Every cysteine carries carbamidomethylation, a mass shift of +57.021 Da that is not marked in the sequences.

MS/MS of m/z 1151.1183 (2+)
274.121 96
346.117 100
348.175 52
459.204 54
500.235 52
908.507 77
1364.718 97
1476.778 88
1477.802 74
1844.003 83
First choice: ICGQPVGIIGNNGILFTESALK (0.60)
Neutral mass: 2300.222 Da
Assigned peaks: b2 = 274.121, int(CGQ) = 346.117, b4 = 459.204, y8 = 908.507, y14 = 1476.778

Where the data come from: Enzyme: trypsin. Analysis was carried out on Q Exactive.